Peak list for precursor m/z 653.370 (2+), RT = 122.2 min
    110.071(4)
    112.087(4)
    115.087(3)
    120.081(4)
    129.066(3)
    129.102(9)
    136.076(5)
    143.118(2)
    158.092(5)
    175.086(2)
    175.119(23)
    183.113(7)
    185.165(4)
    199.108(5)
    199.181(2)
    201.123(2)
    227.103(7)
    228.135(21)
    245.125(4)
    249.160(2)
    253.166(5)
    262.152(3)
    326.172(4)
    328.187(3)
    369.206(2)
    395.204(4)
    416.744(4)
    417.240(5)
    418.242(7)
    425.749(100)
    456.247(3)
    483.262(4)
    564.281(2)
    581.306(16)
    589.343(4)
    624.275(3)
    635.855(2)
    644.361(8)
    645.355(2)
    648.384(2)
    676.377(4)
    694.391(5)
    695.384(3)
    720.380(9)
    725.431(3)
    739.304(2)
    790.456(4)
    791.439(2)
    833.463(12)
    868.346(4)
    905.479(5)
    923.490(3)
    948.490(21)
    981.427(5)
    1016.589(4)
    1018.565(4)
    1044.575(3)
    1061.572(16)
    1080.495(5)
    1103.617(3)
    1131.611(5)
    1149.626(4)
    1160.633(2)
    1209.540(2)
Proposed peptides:
* GAVLDIRYGVSR, confident, 99%
Chemical formula: C57H96N18O17
Intensity explained: 69%
Backbone bonds with an ion: 9 of 11
Source protein: Glutathione S-transferase class-mu 26 kDa isozyme (P08515)
Protein positions: 97-108
Species: Schistosoma japonicum
Peptide ends: one end was not made by the enzyme
Residues whose order the peaks leave open: G1-A2, G9-V10
Explained peaks: [(175.119, "y1"), (262.152, "y2"), (418.242, "y4"), (581.306, "y5"), (369.206, "y6++"), (425.749, "y7++"), (483.262, "y8++"), (589.343, "y10++"), (129.066, "b2"), (228.135, "b3"), (456.247, "b5"), (725.431, "b7"), (1131.611, "b11"), (158.092, "y1-NH3"), (245.125, "y2-NH3"), (564.281, "y5-NH3"), (720.380, "y6-NH3"), (833.463, "y7-NH3"), (416.744, "y7-H2O++"), (417.240, "y7-NH3++"), (948.490, "y8-NH3"), (1061.572, "y9-NH3"), (1103.617, "a11"), (644.361, "prec-H2O++"), (328.187, "VLD internal"), (112.087, "Imm-R-NH3"), (136.076, "Imm-Y")]

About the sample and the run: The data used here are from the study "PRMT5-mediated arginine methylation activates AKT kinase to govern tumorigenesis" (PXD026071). Organism(s): Homo sapiens. Recorded for this sample: strain: HEK293T; material: cells; genotype: HA-AKT1 overexpression; time: 48 h post transfection; extract: HA immunoprecipitation, AKT1 gel band. Proteolysis was carried out with trypsin. The fragmentation method was HCD, and the measurements were made on Orbitrap Fusion Lumos.